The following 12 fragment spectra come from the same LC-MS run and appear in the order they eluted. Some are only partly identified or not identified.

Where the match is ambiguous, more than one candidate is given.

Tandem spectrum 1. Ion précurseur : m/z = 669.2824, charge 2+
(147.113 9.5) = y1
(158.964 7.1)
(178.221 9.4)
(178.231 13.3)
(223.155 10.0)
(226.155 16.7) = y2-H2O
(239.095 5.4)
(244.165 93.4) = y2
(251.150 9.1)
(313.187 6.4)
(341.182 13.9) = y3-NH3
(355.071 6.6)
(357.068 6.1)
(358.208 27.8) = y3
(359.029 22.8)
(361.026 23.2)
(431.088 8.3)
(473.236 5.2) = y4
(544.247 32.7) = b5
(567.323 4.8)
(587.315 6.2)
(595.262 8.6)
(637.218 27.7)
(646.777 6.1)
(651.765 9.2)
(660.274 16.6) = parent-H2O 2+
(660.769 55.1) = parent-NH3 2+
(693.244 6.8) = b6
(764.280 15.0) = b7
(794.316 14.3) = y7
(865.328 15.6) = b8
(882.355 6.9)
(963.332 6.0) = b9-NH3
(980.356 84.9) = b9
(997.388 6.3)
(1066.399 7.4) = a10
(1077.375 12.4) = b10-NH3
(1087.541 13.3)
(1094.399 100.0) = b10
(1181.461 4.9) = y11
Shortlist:
  RNSADC(mmts)ATDNPK - almost certain, 99%
PTMs: methylthio (MMTS) blocking on C6; Mass error: +0.2 ppm; Explained intensity: 71%; Bonds covered: 8 of 11; Precursor neutral mass: 1336.550 Da; Order not shown by the fragments: N2-D5

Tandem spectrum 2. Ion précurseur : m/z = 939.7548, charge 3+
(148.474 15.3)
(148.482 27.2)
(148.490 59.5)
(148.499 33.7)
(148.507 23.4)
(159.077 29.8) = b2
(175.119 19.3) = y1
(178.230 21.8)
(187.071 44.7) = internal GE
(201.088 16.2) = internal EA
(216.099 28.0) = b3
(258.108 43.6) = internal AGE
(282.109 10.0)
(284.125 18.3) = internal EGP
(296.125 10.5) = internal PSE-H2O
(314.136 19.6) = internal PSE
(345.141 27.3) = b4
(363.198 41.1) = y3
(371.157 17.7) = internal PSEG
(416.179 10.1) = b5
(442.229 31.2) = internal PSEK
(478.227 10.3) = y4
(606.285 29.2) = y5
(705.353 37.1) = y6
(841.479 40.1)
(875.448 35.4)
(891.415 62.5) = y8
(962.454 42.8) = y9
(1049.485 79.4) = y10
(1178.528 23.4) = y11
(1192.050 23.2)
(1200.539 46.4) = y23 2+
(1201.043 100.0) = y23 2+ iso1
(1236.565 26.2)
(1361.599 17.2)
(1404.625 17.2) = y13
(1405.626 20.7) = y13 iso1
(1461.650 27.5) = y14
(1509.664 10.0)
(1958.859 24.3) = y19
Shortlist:
  SAGEAPSEKPSPSEGPEESAGEVQDTSR isolated at M+2 - almost certain, 99%
PTMs: none; Explained intensity: 72%; Bonds covered: 16 of 27; Precursor neutral mass: 2816.243 Da (M+2 peak); Order not shown by the fragments: S1-A2, P6-K9, P10-E14, P16-E17, G21-E22, T26-S27

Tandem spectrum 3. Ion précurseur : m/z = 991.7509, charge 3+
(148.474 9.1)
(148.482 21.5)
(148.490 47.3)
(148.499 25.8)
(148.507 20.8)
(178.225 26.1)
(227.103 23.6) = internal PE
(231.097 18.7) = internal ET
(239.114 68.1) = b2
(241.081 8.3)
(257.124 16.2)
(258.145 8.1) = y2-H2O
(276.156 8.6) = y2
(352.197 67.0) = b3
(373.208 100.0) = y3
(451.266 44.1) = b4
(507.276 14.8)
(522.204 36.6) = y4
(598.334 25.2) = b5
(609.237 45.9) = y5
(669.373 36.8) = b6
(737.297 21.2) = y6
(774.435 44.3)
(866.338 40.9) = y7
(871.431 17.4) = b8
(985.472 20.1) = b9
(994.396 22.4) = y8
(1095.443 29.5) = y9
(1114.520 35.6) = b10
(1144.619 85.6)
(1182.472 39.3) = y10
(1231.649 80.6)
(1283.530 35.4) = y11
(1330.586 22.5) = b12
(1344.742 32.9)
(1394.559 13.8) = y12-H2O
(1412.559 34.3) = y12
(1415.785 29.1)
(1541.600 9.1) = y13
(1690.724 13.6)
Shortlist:
  THIVFASDNESETEETSTQEQSC(mmts)PEK isolated at M+1 - almost certain, 99%
PTMs: methylthio (MMTS) blocking on C23; Explained intensity: 63%; Bonds covered: 21 of 25; Precursor neutral mass: 2972.231 Da (M+1 peak); Order not shown by the fragments: T1-H2, S7-D8, S11-E12, E25-K26

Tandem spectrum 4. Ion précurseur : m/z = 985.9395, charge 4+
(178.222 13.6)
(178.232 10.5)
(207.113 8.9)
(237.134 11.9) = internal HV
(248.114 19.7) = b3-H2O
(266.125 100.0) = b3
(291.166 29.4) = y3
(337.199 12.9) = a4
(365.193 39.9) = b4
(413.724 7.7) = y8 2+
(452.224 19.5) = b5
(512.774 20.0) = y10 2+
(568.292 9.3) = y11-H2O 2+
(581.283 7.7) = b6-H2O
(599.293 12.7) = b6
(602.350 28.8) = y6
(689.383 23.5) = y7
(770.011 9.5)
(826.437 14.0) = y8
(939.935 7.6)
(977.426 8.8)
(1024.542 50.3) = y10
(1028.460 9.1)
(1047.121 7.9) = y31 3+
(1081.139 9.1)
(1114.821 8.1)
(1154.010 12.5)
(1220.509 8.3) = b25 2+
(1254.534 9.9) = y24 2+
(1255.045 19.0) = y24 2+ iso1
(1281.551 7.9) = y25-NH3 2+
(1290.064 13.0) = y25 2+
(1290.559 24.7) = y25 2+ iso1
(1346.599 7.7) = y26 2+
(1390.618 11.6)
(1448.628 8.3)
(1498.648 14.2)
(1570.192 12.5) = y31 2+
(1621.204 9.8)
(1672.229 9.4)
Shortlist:
  GAHVSFTTGSTDSLASDSRPC(mmts)SDGGPSYEPTHSPTISGK isolated at M+1 - highly likely, 90%
PTMs: methylthio (MMTS) blocking on C21; Explained intensity: 77%; Bonds covered: 14 of 38; Precursor neutral mass: 3939.729 Da (M+1 peak); Order not shown by the fragments: G1-H3, G9-S13, S16-G25, P26-E29, P30-T31, P34-I36, S37-K39

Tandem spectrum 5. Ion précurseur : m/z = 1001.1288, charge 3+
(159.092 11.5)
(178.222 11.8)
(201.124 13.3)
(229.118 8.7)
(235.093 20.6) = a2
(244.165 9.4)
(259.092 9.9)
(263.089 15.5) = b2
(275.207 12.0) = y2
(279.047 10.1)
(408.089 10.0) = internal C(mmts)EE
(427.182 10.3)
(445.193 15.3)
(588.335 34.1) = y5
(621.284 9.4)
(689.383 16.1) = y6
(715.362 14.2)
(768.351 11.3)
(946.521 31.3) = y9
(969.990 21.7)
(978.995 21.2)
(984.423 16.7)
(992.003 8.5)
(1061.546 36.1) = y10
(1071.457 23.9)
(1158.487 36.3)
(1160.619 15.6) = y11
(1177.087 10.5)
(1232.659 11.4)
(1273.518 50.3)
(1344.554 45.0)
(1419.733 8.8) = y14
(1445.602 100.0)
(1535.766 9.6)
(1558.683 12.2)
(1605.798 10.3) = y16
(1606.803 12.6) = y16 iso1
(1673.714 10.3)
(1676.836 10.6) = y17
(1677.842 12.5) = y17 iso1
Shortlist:
  IC(mmts)EEETGSTSIQAADSTAVN(deam)GSITPTDKK isolated at M+1 - highly likely, 90%
PTMs: methylthio (MMTS) blocking on C2 and deamidation on N20; Explained intensity: 32%; Bonds covered: 10 of 28; Precursor neutral mass: 3000.365 Da (M+1 peak); Order not shown by the fragments: I1-C2, E3-Q12, A14-D15, S16-A18, G21-I23, P25-D27

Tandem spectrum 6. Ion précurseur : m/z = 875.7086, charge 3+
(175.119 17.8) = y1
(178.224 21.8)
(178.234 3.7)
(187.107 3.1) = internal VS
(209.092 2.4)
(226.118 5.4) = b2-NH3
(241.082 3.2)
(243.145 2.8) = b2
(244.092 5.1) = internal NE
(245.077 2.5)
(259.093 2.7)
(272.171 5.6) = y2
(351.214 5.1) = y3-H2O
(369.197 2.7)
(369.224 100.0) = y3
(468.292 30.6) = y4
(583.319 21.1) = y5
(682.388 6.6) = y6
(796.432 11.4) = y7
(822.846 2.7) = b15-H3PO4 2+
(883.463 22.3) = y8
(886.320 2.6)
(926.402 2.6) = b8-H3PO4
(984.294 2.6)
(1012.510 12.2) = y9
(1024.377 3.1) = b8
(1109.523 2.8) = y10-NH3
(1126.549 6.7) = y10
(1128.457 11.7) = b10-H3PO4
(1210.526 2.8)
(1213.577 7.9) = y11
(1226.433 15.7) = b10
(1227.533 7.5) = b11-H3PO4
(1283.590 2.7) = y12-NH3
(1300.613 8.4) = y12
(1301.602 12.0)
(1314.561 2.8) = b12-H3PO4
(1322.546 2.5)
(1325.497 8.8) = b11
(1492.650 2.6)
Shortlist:
  KNPWS(ph)DSESDVSSNESNVDVPPR - about even, 60%
  KNPWSDS(ph)ESDVSSNESNVDVPPR - less likely, 35%
The fragments leave the site open.
Precursor neutral mass: 2624.104 Da

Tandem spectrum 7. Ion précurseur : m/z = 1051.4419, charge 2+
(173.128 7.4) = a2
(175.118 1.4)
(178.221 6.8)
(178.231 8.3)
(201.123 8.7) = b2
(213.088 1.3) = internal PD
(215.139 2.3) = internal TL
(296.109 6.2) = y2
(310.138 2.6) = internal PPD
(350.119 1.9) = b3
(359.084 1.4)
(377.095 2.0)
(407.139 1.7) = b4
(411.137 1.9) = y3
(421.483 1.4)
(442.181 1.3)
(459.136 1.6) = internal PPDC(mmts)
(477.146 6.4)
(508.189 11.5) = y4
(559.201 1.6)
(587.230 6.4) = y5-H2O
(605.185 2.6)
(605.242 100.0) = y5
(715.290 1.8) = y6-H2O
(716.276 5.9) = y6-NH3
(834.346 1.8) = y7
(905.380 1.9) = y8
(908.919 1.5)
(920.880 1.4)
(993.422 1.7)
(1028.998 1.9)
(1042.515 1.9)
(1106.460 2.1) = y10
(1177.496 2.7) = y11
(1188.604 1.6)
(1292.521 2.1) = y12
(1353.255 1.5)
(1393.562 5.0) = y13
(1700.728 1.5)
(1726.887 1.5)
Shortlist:
  SLC(mmts)GSTLTDANSATQPPDC(mmts)K isolated at M+1 - almost certain, 99%
PTMs: methylthio (MMTS) blocking on C3 and methylthio (MMTS) blocking on C19; Explained intensity: 79%; Bonds covered: 13 of 19; Precursor neutral mass: 2100.869 Da (M+1 peak); Order not shown by the fragments: S1-L2, S5-L7, N11-S12, T14-Q15, C19-K20

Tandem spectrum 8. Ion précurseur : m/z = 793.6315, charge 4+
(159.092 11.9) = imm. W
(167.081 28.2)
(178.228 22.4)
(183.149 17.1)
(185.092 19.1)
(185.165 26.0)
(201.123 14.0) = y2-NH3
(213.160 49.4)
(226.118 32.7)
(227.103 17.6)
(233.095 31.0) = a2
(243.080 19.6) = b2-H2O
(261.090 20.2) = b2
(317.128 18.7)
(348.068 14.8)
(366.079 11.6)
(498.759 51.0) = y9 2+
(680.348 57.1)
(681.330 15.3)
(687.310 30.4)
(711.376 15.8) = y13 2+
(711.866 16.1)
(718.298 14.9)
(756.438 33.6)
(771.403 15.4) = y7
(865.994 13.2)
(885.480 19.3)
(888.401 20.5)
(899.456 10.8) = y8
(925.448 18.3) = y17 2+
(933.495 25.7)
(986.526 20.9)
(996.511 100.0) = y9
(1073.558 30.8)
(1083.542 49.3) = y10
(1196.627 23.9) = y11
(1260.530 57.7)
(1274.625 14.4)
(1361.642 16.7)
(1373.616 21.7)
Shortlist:
  EMEPLGWIHTQPN(deam)ESPQLSPQDVTTHAK - more likely than not, 65%
  EMEPLGWIHTQPNESPQ(deam)LSPQDVTTHAK - less likely, 25%
The fragments leave the site open.
Precursor neutral mass: 3170.497 Da

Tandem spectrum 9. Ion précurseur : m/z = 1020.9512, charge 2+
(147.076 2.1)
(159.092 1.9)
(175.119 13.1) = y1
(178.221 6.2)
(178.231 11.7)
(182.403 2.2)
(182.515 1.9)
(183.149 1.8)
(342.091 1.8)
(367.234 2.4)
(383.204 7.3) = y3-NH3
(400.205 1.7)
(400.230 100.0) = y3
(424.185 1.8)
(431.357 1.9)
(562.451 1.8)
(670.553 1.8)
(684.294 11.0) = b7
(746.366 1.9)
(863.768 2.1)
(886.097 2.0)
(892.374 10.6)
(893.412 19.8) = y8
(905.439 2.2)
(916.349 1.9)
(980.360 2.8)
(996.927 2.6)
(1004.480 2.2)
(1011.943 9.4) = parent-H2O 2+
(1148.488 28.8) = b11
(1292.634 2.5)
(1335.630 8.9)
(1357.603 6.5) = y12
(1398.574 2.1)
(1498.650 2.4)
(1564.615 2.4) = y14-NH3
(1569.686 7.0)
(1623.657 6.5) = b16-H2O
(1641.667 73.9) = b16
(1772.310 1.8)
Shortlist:
  AAFGISDSYVDGSSFDPQR + a sodium ion in place of a proton (+21.982 Da) (site open) - about even, 40%
Precursor neutral mass: 2039.888 Da

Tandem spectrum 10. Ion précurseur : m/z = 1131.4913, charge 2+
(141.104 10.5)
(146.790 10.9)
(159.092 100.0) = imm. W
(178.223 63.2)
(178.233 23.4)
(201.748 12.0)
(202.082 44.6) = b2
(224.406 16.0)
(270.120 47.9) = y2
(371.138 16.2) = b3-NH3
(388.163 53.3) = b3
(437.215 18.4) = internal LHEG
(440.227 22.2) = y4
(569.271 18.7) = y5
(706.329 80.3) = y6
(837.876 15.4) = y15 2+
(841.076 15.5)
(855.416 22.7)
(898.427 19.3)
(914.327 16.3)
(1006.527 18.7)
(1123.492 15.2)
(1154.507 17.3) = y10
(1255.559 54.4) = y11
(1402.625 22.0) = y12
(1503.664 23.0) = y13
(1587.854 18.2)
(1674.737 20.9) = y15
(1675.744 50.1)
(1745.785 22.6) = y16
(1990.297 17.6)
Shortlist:
  SNWEAGNTFTC(mmts)SVLHEGLHN - almost certain, 99%
PTMs: methylthio (MMTS) blocking on C11; Mass error: +2.2 ppm; Explained intensity: 64%; Bonds covered: 12 of 19; Precursor neutral mass: 2260.968 Da; Specificity: one end was not made by the enzyme; Order not shown by the fragments: S1-N2, G6-N7, C11-L14, G17-L18, H19-N20

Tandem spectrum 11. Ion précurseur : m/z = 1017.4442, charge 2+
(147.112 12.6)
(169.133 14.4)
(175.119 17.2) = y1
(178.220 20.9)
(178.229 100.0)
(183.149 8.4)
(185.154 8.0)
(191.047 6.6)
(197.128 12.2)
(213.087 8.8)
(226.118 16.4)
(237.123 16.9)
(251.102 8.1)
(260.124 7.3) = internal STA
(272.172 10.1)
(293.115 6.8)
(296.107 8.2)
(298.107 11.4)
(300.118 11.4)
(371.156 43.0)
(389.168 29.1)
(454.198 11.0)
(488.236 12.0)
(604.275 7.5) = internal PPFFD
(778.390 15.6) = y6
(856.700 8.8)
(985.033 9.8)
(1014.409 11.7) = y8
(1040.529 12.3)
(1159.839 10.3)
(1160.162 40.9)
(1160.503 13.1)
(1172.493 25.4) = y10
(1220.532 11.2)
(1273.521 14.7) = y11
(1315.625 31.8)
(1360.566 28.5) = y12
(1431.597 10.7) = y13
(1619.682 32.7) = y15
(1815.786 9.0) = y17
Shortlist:
  SMPVSTASTSAC(mmts)SPPFFDR - almost certain, 99%
PTMs: methylthio (MMTS) blocking on C12; Mass error: +2.2 ppm; Explained intensity: 26%; Bonds covered: 9 of 18; Precursor neutral mass: 2032.874 Da; Specificity: one end was not made by the enzyme; Order not shown by the fragments: S1-M2, P3-V4, S5-T6, S10-A11, C12-S13, P14-D18

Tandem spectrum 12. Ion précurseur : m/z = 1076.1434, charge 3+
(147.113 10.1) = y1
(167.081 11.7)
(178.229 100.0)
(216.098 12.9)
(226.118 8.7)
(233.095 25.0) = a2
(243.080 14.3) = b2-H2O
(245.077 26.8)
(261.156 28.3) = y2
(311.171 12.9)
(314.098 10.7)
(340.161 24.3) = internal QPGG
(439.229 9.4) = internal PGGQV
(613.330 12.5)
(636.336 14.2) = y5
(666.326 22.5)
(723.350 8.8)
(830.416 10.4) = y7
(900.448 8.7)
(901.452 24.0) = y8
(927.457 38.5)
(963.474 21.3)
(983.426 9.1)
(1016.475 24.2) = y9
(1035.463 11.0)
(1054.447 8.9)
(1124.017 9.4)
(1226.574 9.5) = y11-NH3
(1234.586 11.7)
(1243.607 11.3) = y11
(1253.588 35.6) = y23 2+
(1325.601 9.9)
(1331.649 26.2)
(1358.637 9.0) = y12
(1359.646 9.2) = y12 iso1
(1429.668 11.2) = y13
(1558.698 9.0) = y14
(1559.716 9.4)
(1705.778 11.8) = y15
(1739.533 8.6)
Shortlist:
  EMEDSQPGGQVTNFFEADQVDAGHFLDNK isolated at M+1 - highly likely, 90%
PTMs: none; Explained intensity: 42%; Bonds covered: 12 of 28; Precursor neutral mass: 3225.408 Da (M+1 peak); Order not shown by the fragments: E1-Q6, P7-F14, Q19-V20, G23-H24, F25-D27

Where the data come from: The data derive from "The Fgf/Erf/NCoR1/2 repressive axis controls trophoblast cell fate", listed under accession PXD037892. In terms of species, the sample is from Mus musculus. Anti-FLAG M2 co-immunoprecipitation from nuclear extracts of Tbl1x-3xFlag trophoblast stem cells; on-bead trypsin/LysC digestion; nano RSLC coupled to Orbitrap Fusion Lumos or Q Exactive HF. Conditions of this sample: strain: TSGFP trophoblast stem cell line; material: trophoblast stem cells; genotype: Tbl1x-3xFlag overexpression; treatment: PD0325901; dose: 3 µM; extract: anti-FLAG co-immunoprecipitation of nuclear extract, on-bead digest; method: Orbitrap Fusion Lumos. Digestion was done with trypsin. Note that fragmentation was by HCD.